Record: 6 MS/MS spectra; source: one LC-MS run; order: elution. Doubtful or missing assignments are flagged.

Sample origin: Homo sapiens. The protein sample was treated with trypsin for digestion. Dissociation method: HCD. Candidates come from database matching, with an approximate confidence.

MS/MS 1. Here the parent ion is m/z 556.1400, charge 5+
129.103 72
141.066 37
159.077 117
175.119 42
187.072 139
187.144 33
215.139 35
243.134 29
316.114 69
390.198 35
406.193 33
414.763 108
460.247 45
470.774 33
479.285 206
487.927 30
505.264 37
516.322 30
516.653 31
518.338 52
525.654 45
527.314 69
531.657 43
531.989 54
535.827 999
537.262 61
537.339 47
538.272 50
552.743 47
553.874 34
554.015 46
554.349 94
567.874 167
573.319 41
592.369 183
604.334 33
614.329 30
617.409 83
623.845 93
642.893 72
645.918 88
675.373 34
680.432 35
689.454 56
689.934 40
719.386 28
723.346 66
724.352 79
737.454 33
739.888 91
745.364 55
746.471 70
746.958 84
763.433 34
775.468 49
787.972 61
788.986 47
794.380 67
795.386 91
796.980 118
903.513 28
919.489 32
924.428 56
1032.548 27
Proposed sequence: KIKDRLPLAVVGSNTIIEVNGKRVR selected as M+1 (medium, 80%); else KIKDRLPLAVVGSN(deam)TIIEVNGKRVR (very low, 5%)
A deamidated peptide is hard to tell from a heavier isotope of the unmodified one.
Organism: Homo sapiens | Measured neutral mass: 2775.664 Da (M+1 peak)
Ions assigned (top candidate):
175.119  y1
187.144  internal-TI-CO
215.139  internal-TI
243.134  internal-IE
414.763  y7++
470.774  y8-NH3++
479.285  y8++
518.338  b9++
527.314  y9-NH3++
531.657  b15+++
531.989  b15+++ 13C
535.827  y9++
537.339  internal-PLAVVG
567.874  b10++
592.369  y10++
617.409  b11++
642.893  y11++
645.918  b12++
680.432  b13-H2O++
763.433  y14-NH3++
787.972  b15-H2O++
796.980  b15++

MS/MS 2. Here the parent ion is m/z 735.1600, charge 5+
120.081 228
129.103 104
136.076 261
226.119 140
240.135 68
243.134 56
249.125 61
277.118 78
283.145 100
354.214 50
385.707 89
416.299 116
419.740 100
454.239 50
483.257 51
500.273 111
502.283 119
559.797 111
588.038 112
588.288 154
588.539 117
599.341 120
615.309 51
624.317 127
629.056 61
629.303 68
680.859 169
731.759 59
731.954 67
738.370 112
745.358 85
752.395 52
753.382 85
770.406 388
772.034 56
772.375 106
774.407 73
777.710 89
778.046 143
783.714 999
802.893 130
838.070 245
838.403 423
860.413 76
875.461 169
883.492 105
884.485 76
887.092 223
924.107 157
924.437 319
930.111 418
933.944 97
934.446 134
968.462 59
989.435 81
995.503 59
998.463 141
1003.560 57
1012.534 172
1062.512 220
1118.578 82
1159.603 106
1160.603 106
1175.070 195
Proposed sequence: KELEVNGIEFYPQKEFDEDLEDKTENDKIR selected as M+1 (medium, 80%); else KELEVNGIEFYPQ(deam)KEFDEDLEDKTENDKIR (very low, 10%)
A deamidated peptide is hard to tell from a heavier isotope of the unmodified one.
Organism: Homo sapiens | Measured neutral mass: 3670.764 Da (M+1 peak)
Ions assigned (top candidate):
120.081  imm F
136.076  imm Y
226.119  internal-PQ
240.135  b2-H2O
243.134  internal-EL
249.125  internal-EF-CO
277.118  internal-EF
354.214  internal-PQK
385.707  b7++
416.299  y3
454.239  y11+++
483.257  internal-PQKE
500.273  b4
502.283  y8++
559.797  y9++
599.341  b5
615.309  y10-H2O++
624.317  y10++
680.859  y11++
738.370  y12++
745.358  internal-PQKEFD
752.395  b7-H2O
753.382  b7-NH3
770.406  b7
774.407  y6
783.714  y19+++
802.893  y13++
838.070  y20+++
838.403  y20+++ 13C
860.413  y14++
875.461  y7
883.492  b8
887.092  y21+++
930.111  y22+++
933.944  y15++
934.446  y15++ 13C
995.503  b9-NH3
998.463  y16++
1003.560  y8
1012.534  b9
1062.512  y17++
1118.578  y9
1159.603  b10
1160.603  b10 13C
1175.070  y19++

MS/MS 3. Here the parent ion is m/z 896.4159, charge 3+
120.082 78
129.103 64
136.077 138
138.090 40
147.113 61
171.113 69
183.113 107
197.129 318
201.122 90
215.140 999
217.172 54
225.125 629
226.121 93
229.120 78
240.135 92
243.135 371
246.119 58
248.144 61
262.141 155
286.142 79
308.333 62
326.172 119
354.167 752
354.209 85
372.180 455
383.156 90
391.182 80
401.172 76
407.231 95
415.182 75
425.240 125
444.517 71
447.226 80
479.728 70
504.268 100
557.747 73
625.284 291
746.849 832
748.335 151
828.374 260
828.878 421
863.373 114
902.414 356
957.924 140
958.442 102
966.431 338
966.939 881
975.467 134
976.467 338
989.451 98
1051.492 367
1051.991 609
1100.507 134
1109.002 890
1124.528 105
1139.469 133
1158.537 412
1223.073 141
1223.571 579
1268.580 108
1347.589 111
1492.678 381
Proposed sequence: ELEVN(deam)GIEFYPQKEFDEDLEDK (high, 99%)
Intensity explained: 69% | Organism: Homo sapiens | Measured neutral mass: 2686.226 Da
Ions assigned:
120.082  imm F
129.103  y1-H2O
136.077  imm Y
147.113  y1
171.113  internal-GI
201.122  internal-EV-CO
215.140  a2
225.125  b2-H2O
226.121  internal-PQ
229.120  internal-EV
243.135  b2
262.141  y2
286.142  internal-N(deam)GI
354.167  b3-H2O
372.180  b3
391.182  y3
415.182  internal-N(deam)GIE
447.226  internal-GIEF
504.268  y4
625.284  b6-H2O
746.849  y12++
748.335  y6
828.374  y13++
828.878  y13++ 13C
863.373  y7
957.924  y15-NH3++
966.431  y15++
1051.492  y17++
1051.991  y17++ 13C
1109.002  y18++
1139.469  y9
1158.537  y19++
1223.073  y20++
1492.678  y12

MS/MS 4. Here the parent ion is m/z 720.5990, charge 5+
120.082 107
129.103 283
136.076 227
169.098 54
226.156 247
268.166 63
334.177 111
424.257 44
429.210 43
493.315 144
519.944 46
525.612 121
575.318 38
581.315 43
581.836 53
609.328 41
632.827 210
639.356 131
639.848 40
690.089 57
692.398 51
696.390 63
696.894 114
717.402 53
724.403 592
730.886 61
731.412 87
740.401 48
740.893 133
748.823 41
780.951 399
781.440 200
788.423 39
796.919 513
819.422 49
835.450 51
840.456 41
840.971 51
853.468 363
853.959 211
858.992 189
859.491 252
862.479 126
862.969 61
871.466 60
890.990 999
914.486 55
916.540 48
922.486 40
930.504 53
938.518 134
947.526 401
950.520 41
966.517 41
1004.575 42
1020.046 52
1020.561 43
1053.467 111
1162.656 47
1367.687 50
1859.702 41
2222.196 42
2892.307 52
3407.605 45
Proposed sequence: PKPAVPMKPMSINSNLLGYIGIDTIIEQM(ox)RKK (fairly high, 90%)
Intensity explained: 71% | Organism: Homo sapiens | Measured neutral mass: 3597.959 Da
Ions assigned:
129.103  y1-H2O
136.076  imm Y
169.098  internal-PA
226.156  b2
268.166  internal-PAV
334.177  internal-LGY
429.210  internal-INSN
493.315  b5
575.318  y14+++
581.836  y9++
639.356  b12++
696.390  b13++
724.403  y12++
730.886  b14-H2O++
780.951  y13++
796.919  b15++
835.450  y6
853.468  b16++
853.959  y14-NH3++
858.992  y15-CH4SO++
859.491  y15-CH4SO++ 13C
862.479  y14++
890.990  y15++
938.518  b18++
947.526  y16++
1020.046  b19++
1162.656  y9

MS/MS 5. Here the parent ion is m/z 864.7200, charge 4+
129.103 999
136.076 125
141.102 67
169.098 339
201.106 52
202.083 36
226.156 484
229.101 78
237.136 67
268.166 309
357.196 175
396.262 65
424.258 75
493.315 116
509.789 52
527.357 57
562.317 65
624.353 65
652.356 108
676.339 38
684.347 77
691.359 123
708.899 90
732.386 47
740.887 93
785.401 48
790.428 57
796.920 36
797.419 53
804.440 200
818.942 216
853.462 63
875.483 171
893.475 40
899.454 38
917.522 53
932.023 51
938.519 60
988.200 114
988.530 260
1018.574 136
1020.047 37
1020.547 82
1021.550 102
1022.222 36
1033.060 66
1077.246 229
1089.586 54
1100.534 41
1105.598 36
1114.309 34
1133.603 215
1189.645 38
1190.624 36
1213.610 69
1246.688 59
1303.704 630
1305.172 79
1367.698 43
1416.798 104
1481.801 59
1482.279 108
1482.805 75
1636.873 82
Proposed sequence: PKPAVPMKPMSINSNLLGYIGIDTIIEQMRK selected as M+1 (fairly high, 85%); else other (very low, 15%)
Intensity explained: 83% | Organism: Homo sapiens | Measured neutral mass: 3454.851 Da (M+1 peak)
Ions assigned:
129.103  y1-H2O
136.076  imm Y
141.102  internal-PA-CO
169.098  internal-PA
201.106  internal-PM-CO
202.083  internal-NS
226.156  b2
229.101  internal-PM
268.166  internal-PAV
357.196  internal-PMK
396.262  internal-KPAV
493.315  b5
509.789  y8++
562.317  y4
624.353  internal-PAVPMK
652.356  y11++
691.359  y5
708.899  y12++
790.428  y13++
796.920  b15++
797.419  b15++ 13C
804.440  y6
818.942  y14++
853.462  b16++
875.483  y15++
917.522  y7
932.023  y16++
938.519  b18++
988.200  y26+++
988.530  y26+++ 13C
1018.574  y8
1020.047  b19++
1020.547  b19++ 13C
1077.246  y29+++
1089.586  y19++
1133.603  y9
1189.645  y21++
1246.688  y10
1303.704  y11
1416.798  y12
1481.801  y26++
1636.873  y14

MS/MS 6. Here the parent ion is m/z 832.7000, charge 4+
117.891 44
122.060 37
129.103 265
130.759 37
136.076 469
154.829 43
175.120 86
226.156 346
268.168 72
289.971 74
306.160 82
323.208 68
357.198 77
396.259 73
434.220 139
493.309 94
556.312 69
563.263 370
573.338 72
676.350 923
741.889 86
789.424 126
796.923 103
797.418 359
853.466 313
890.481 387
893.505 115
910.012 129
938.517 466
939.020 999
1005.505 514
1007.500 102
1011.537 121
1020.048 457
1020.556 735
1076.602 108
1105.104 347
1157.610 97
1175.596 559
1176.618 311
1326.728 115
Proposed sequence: PKPAVPMKPMSINSNLLGYIGIDTIIEQMR selected as M+1 (fairly high, 90%)
Intensity explained: 80% | Organism: Homo sapiens | Measured neutral mass: 3326.771 Da (M+1 peak)
Ions assigned:
136.076  imm Y
175.120  y1
226.156  b2
268.168  internal-PAV
306.160  y2
323.208  b3
357.198  internal-PMK
396.259  internal-KPAV
434.220  y3
563.263  y4
573.338  b6-NH3
676.350  y5
789.424  y6
796.923  b15++
797.418  b15++ 13C
853.466  b16++
890.481  y7
910.012  b17++
938.517  b18++
939.020  b18++ 13C
1005.505  y8
1011.537  b19-NH3++
1020.048  b19++
1020.556  b19++ 13C
1076.602  b20++
1105.104  b21++
1157.610  y10-H2O